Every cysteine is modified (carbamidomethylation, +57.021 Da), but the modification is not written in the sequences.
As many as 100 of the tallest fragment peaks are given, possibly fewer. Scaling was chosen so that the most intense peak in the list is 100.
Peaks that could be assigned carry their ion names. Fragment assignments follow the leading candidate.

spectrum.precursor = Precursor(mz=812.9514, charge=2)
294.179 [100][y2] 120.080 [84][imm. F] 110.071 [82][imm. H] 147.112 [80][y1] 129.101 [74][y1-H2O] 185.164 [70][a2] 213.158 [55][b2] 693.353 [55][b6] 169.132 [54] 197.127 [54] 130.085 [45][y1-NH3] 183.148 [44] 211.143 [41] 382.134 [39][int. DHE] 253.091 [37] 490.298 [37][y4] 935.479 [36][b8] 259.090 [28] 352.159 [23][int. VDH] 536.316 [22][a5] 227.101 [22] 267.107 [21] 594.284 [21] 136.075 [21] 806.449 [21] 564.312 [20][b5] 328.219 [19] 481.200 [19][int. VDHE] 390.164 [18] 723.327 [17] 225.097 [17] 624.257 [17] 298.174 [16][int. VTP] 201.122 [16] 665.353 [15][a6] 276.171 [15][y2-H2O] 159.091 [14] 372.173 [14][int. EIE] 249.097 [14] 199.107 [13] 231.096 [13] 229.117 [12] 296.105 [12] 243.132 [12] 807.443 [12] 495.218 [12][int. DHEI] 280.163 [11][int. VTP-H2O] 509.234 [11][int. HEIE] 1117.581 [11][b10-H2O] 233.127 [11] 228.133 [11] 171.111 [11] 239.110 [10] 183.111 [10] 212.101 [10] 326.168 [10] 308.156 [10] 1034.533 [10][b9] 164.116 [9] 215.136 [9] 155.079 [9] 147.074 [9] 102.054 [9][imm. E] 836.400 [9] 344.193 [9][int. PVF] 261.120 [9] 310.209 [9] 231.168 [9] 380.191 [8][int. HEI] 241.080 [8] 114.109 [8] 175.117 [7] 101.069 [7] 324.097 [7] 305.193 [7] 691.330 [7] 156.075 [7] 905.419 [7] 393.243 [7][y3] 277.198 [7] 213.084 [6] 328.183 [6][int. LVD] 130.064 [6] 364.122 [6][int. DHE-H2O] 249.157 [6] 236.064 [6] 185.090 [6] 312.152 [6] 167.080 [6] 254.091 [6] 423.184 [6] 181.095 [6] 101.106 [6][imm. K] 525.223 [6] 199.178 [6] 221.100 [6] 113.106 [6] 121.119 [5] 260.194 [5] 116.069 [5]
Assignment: VLVDHEIEVTPVFK
Reliability: 0.99
Modified residues: none
Calculated mass: 1623.8872 Da
Matched intensity: 53%
Bond coverage: 9 of 13
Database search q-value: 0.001
Measured neutral mass: 1623.888 Da

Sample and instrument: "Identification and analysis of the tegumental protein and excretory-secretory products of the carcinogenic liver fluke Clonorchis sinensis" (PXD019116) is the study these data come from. The study covers Rattus norvegicus and Clonorchis sinensis. Sample conditions: time: adult stage. Proteins were proteolysed with trypsin. The peptides were measured on LTQ Orbitrap Elite.